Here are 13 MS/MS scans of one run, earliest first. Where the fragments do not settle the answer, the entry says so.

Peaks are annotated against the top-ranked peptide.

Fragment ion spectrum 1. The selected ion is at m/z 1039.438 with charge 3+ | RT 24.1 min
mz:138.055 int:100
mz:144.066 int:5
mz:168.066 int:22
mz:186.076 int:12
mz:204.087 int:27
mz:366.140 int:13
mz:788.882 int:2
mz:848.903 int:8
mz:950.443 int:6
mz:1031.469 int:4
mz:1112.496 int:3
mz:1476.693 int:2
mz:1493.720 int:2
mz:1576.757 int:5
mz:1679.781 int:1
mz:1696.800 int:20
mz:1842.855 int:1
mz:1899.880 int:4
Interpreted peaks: none made
Best hit: not identified

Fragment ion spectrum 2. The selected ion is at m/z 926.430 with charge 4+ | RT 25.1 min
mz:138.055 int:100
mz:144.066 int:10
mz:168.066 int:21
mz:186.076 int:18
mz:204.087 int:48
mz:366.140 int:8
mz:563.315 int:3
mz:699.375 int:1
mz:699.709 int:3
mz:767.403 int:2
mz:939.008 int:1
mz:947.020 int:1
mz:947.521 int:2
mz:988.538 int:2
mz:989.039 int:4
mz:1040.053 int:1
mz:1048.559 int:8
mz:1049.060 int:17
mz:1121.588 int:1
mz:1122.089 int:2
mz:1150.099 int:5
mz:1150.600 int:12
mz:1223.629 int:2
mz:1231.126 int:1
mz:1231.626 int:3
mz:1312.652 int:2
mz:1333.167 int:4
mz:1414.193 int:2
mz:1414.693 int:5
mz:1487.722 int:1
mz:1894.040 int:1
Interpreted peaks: none made
Best hit: unknown

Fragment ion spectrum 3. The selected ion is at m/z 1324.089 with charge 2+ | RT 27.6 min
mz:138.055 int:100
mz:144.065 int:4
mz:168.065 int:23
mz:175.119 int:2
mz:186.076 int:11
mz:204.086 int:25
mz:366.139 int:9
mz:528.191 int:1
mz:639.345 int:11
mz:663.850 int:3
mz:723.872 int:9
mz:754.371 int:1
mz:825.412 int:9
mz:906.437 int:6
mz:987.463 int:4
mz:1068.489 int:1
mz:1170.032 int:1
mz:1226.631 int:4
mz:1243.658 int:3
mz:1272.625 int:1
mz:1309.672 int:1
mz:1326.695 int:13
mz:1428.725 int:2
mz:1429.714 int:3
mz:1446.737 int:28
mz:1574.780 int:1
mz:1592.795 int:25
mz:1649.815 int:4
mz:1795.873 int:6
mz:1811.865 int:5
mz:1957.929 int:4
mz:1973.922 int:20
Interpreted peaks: 175.119 = y1 +R | 639.345 = y5 | 754.371 = y6 +D | 138.055 = oxonium HexNAc fragment | 144.065 = oxonium HexNAc fragment | 168.065 = oxonium HexNAc-2H2O | 186.076 = oxonium HexNAc-H2O | 204.086 = oxonium HexNAc | 366.139 = oxonium HexHexNAc | 528.191 = oxonium Hex2HexNAc | 723.872 = Y1^2 | 825.412 = Y2^2 | 906.437 = Y3^2 | 987.463 = Y4^2 | 1068.489 = Y5^2 | 1243.658 = Y0 | 1446.737 = Y1 | 1592.795 = Y1+Fuc | 1649.815 = Y2 | 1795.873 = Y2+Fuc | 1811.865 = Y3 | 1973.922 = Y4
Best hit: [TMTpro]-AN[Glycan:HexNAc3Hex4Fuc1]DTSYIR (90%)
Chemical formula: C101[13C]7H176N16[15N]2O57 | Cleavages seen: 3 of 7 | Species: Homo sapiens

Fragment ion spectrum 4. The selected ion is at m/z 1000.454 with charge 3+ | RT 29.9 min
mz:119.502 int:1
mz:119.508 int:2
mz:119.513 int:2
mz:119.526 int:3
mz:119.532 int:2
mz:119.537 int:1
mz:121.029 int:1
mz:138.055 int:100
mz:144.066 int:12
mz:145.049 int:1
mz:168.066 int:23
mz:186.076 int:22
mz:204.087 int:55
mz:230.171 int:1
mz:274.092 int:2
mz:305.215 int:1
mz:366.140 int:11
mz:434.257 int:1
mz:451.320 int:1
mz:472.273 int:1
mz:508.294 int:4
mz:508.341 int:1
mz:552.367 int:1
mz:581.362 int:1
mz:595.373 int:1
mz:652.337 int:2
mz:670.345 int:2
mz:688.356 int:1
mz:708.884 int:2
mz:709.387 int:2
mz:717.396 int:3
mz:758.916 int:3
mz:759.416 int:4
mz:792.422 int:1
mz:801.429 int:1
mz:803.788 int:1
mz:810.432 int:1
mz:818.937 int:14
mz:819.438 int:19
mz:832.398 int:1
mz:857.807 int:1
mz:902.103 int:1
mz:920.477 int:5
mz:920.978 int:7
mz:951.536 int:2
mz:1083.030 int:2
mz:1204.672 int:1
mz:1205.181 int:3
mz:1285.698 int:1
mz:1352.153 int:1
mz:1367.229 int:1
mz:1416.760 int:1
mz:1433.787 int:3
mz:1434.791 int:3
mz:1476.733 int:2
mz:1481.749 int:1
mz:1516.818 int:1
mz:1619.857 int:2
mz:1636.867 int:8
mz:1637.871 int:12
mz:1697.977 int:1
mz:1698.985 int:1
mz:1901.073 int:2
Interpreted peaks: 451.320 = y1 +K[TMTpro] | 508.341 = y2 +G | 595.373 = y3 +S | 434.257 = b1 +[TMTpro]-E | 138.055 = oxonium HexNAc fragment | 144.066 = oxonium HexNAc fragment | 168.066 = oxonium HexNAc-2H2O | 186.076 = oxonium HexNAc-H2O | 204.087 = oxonium HexNAc | 366.140 = oxonium HexHexNAc | 717.396 = Y0^2 | 818.937 = Y1^2 | 920.477 = Y2^2 | 1433.787 = Y0 | 1636.867 = Y1 | 305.215 = intact tag | 819.438 = Y1^2+i | 920.978 = Y2^2+i | 1434.791 = Y0+i | 1637.871 = Y1+i
Best hit: [TMTpro]-ENGSFSGK[TMTpro], glycosylated (about 1566 Da of glycan, composition uncertain) (90%)

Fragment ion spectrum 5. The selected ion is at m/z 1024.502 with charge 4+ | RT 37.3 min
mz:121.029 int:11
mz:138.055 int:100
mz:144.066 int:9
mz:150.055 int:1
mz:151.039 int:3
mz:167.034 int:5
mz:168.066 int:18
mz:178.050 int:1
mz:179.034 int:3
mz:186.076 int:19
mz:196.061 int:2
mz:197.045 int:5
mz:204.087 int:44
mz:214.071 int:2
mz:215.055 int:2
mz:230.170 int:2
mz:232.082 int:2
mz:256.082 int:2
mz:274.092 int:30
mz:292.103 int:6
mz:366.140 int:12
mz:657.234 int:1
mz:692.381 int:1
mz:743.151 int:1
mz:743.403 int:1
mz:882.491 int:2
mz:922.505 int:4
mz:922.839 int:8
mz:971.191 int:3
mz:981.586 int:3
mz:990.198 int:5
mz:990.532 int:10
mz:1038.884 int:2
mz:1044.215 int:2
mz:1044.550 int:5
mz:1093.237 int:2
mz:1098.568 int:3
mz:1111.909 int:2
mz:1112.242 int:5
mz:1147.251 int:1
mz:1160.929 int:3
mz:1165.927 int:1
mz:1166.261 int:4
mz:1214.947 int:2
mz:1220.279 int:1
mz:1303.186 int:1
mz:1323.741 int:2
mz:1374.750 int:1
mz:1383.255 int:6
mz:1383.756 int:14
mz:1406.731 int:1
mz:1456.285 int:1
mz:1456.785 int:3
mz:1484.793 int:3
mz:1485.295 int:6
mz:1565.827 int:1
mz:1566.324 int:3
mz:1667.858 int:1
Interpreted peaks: none made
Best hit: not identified

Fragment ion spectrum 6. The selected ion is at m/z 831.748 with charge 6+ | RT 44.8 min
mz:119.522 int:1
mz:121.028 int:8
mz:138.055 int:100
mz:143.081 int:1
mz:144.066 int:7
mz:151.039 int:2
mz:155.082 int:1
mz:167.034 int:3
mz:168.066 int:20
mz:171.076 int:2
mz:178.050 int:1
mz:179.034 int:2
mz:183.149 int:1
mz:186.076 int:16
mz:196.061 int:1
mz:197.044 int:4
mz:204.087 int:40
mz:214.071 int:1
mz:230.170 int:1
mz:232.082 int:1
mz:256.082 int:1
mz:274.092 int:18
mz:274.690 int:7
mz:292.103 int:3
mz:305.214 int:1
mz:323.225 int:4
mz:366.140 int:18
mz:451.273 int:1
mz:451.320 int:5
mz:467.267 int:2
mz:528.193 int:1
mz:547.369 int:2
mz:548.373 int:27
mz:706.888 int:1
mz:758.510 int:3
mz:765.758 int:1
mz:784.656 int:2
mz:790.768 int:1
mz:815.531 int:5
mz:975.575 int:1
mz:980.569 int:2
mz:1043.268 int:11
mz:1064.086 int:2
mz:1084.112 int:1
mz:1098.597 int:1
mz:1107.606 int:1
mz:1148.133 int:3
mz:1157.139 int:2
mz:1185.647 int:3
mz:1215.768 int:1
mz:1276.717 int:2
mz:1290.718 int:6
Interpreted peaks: none made
Best hit: no reliable match

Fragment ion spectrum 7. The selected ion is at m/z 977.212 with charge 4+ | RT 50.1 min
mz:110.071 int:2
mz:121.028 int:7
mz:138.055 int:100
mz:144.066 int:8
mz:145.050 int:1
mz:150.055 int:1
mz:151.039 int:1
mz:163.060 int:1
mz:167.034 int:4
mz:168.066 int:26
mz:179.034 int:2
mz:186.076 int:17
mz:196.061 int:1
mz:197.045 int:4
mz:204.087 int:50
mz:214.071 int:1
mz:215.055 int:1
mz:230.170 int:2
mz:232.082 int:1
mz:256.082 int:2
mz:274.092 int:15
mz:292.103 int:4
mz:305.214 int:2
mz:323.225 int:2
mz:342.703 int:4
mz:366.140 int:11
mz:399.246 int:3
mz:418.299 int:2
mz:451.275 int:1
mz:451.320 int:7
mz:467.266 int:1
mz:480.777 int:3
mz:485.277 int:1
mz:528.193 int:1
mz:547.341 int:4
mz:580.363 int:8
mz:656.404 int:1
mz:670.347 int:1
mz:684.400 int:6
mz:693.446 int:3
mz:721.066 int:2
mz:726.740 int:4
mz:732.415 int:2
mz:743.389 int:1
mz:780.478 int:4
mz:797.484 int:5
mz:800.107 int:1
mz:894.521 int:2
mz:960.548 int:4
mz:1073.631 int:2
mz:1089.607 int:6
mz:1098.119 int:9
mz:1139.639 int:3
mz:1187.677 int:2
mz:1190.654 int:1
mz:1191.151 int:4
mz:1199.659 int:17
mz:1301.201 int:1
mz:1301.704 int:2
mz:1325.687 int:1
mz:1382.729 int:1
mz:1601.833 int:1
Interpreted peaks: 451.320 = y1 +K[TMTpro] | 580.363 = y2 +E | 693.446 = y3 +I | 780.478 = y4 +S | 894.521 = y5 +N | 418.299 = b1 +[TMTpro]-L | 547.341 = b2 +E | 684.400 = b3 +H | 342.703 = b3^2 | 797.484 = b4 +L | 399.246 = b4^2 | 960.548 = b5 +Y | 480.777 = b5^2 | 1073.631 = b6 +L | 1187.677 = b7 +N | 743.389 = b10-17^2 | 656.404 = a3 | 138.055 = oxonium HexNAc fragment | 144.066 = oxonium HexNAc fragment | 168.066 = oxonium HexNAc-2H2O | 186.076 = oxonium HexNAc-H2O | 204.087 = oxonium HexNAc | 274.092 = oxonium NeuAc-H2O | 292.103 = oxonium NeuAc | 366.140 = oxonium HexHexNAc | 528.193 = oxonium Hex2HexNAc | 732.415 = Y0^3 | 800.107 = Y1^3 | 1098.119 = Y0^2 | 1199.659 = Y1^2 | 1301.201 = Y2^2 | 110.071 = H immonium | 305.214 = intact tag | 1301.704 = Y2^2+i
Best hit: [TMTpro]-LEHLYLNN[Glycan:HexNAc3Hex5NeuAc1]NSIEK[TMTpro] (90%)
Chemical formula: C151[13C]14H267N25[15N]4O77 | Cleavages seen: 12 of 12 | Species: Homo sapiens

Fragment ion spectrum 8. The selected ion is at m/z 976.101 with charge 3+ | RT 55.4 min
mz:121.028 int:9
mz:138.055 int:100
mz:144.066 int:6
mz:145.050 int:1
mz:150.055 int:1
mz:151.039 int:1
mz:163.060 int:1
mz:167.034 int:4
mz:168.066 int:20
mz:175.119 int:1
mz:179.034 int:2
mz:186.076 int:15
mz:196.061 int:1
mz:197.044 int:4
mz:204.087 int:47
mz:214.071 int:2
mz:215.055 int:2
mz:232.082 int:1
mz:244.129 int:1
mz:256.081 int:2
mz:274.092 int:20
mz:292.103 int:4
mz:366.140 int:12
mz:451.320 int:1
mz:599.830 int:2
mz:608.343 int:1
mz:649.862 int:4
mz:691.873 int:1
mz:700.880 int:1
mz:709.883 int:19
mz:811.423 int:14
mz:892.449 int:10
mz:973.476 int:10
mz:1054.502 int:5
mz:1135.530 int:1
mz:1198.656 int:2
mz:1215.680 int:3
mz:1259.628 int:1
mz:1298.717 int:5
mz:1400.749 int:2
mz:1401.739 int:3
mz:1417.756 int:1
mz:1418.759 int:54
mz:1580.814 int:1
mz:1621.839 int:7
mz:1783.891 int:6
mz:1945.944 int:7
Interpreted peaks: none made
Best hit: no reliable match

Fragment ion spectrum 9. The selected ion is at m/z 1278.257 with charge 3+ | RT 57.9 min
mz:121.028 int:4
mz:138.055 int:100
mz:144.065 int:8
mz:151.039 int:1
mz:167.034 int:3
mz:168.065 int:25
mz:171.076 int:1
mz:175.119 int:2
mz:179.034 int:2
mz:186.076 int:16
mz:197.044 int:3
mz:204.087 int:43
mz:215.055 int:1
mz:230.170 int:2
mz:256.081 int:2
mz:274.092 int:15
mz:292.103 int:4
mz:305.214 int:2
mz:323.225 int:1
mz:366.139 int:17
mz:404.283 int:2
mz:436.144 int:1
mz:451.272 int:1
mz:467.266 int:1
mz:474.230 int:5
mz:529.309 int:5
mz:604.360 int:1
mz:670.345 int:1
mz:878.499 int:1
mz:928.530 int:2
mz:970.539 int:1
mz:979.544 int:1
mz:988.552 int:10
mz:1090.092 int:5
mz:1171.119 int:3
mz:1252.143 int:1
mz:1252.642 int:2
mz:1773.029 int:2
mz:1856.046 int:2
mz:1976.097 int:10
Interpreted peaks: 175.119 = y1 +R | 529.309 = y5 | 404.283 = b1 +[TMTpro]-V | 604.360 = b3 +EA | 138.055 = oxonium HexNAc fragment | 144.065 = oxonium HexNAc fragment | 168.065 = oxonium HexNAc-2H2O | 186.076 = oxonium HexNAc-H2O | 204.087 = oxonium HexNAc | 274.092 = oxonium NeuAc-H2O | 292.103 = oxonium NeuAc | 366.139 = oxonium HexHexNAc | 988.552 = Y1^2 | 1090.092 = Y2^2 | 1171.119 = Y3^2 | 1252.143 = Y4^2 | 1773.029 = Y0 | 1976.097 = Y1 | 305.214 = intact tag | 1252.642 = Y4^2+i
Best hit: [TMTpro]-VEAAQNLTLPGSLR, glycosylated (about 2060 Da of glycan, composition uncertain) (90%)

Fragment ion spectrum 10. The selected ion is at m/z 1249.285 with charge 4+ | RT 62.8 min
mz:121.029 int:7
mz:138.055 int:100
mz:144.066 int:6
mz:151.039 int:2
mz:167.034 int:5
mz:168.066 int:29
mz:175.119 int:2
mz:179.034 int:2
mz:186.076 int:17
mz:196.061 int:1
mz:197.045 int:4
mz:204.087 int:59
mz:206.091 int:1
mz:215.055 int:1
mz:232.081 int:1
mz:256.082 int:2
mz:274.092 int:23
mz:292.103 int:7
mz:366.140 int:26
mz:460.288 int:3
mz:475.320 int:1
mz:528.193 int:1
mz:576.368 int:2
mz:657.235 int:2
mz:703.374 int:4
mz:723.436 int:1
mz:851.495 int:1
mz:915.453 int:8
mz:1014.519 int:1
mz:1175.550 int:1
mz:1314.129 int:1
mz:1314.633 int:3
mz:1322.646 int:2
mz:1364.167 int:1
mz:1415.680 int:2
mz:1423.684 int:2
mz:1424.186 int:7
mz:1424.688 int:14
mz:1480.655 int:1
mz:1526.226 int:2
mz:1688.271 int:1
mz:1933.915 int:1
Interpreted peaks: none made
Best hit: unidentified

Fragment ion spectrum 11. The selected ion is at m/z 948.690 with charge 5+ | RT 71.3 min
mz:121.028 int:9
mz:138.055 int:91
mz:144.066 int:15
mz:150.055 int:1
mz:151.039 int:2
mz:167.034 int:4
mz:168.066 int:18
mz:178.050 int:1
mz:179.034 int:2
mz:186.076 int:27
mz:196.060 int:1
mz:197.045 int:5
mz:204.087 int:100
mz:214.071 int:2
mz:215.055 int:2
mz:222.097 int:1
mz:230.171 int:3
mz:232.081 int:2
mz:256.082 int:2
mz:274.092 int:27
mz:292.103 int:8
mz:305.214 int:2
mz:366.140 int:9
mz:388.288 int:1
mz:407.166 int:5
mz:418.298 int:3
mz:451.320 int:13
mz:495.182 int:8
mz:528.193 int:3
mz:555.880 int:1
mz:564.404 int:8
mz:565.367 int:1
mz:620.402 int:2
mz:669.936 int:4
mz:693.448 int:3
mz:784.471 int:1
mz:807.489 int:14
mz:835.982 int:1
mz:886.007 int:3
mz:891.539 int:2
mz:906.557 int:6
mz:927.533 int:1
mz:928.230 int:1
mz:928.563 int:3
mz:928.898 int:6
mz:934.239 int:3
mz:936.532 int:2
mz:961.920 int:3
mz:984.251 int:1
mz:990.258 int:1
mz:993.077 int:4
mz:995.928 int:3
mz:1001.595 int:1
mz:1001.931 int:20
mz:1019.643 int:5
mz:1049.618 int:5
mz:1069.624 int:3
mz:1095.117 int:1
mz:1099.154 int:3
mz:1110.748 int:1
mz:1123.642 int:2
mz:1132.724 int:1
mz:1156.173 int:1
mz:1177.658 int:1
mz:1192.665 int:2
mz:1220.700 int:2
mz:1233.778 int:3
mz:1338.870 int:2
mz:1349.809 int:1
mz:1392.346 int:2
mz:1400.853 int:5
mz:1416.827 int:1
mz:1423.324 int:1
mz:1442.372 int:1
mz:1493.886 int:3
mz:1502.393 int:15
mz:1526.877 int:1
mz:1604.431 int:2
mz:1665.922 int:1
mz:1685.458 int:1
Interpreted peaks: 451.320 = y1 +K[TMTpro] | 564.404 = y2 +L | 693.448 = y3 +E | 807.489 = y4 +N | 906.557 = y5 +V | 1019.643 = y6 +L | 1132.724 = y7 +L | 1233.778 = y8 +T | 418.298 = b1 +[TMTpro]-I | 565.367 = b2 +F | 1110.748 = b4 +LK[TMTpro] | 555.880 = b4^2 | 620.402 = b5^2 +E | 1338.870 = b6 +V | 669.936 = b6^2 | 784.471 = b8^2 +ND | 891.539 = b10^2 +TL | 138.055 = oxonium HexNAc fragment | 144.066 = oxonium HexNAc fragment | 168.066 = oxonium HexNAc-2H2O | 186.076 = oxonium HexNAc-H2O | 204.087 = oxonium HexNAc | 274.092 = oxonium NeuAc-H2O | 292.103 = oxonium NeuAc | 366.140 = oxonium HexHexNAc | 528.193 = oxonium Hex2HexNAc | 934.239 = Y0^3 | 1001.931 = Y1^3 | 1069.624 = Y2^3 | 1123.642 = Y3^3 | 1177.658 = Y4^3 | 1400.853 = Y0^2 | 1502.393 = Y1^2 | 305.214 = intact tag
Best hit: [TMTpro]-IFLK[TMTpro]EVN[Glycan:HexNAc5Hex3Fuc1NeuAc1]DTLLVNELK[TMTpro] (90%)
Chemical formula: C186[13C]21H343N29[15N]6O87 | Cleavages seen: 13 of 15 | Species: Homo sapiens

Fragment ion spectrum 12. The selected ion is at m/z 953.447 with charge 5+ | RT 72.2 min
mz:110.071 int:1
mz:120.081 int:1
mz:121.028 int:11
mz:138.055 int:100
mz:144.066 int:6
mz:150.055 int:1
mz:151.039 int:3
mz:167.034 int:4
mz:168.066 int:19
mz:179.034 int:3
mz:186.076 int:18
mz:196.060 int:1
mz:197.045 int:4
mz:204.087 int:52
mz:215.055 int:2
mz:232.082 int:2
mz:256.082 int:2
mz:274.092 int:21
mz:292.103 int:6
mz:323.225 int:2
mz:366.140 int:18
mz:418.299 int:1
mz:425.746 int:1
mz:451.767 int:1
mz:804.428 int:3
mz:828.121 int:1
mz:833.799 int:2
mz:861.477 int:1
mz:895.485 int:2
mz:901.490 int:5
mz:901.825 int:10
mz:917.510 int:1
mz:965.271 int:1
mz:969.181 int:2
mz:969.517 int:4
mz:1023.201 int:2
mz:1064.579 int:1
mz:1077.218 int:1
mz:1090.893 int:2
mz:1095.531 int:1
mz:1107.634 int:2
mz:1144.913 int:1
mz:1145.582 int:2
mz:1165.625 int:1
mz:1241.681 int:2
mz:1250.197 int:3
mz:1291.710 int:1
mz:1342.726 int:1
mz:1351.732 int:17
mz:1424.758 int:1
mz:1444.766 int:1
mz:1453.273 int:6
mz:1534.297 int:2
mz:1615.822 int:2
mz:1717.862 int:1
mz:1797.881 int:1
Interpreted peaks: 804.428 = y6 | 917.510 = y7 +I | 1064.579 = y8 +F | 1165.625 = y9 +T | 969.517 = y16^2 | 418.299 = b1 +[TMTpro]-L | 895.485 = b6 | 1107.634 = b8 +LV | 138.055 = oxonium HexNAc fragment | 144.066 = oxonium HexNAc fragment | 168.066 = oxonium HexNAc-2H2O | 186.076 = oxonium HexNAc-H2O | 204.087 = oxonium HexNAc | 274.092 = oxonium NeuAc-H2O | 292.103 = oxonium NeuAc | 366.140 = oxonium HexHexNAc | 833.799 = Y0^3 | 901.490 = Y1^3 | 969.181 = Y2^3 | 1023.201 = Y3^3 | 1077.218 = Y4^3 | 1250.197 = Y0^2 | 1351.732 = Y1^2 | 1424.758 = Y1+Fuc^2 | 1453.273 = Y2^2 | 1534.297 = Y3^2 | 110.071 = H immonium | 120.081 = F immonium | 901.825 = Y1^3+i
Best hit: [TMTpro]-LGSFEGLVN[Glycan:HexNAc5Hex5Fuc1NeuAc1]LTFIHLQHNR isolated at M+1 (90%)
Chemical formula: C195[13C]7H322N36[15N]2O92 | Cleavages seen: 8 of 18 | Species: Homo sapiens

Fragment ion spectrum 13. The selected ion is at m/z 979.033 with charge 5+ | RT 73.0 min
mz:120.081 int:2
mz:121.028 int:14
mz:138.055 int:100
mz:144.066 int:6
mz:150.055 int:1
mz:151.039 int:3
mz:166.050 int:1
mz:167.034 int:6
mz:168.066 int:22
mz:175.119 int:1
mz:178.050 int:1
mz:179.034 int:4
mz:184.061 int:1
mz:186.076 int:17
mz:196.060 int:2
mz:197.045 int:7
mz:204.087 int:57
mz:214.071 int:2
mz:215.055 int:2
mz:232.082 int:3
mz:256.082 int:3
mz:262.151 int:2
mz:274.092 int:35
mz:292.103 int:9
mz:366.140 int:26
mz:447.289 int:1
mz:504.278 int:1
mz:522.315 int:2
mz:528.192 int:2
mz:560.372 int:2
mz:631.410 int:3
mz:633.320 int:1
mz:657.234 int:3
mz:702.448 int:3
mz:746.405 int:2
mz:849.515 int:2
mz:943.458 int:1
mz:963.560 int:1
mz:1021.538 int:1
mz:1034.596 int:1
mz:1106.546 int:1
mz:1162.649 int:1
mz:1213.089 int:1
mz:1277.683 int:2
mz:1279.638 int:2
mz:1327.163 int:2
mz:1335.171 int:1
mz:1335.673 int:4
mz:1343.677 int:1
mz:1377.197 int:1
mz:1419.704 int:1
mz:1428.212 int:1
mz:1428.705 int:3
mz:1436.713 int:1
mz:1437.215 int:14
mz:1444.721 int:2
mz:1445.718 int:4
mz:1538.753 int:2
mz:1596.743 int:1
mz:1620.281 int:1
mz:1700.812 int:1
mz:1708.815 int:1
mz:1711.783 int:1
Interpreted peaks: none made
Best hit: no confident match

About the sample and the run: organism=Homo sapiens. Conditions of this sample: material: aortic valve leaflet; extract: guanidine HCl extract, glycopeptide enriched (HILIC-Z); multiplexed groups: control valve, noncalcified and calcified regions of diseased valve, pooled reference. The enzyme used for digestion was trypsin. Mass spectrometer: Orbitrap Ascend. Fragmentation method: HCD.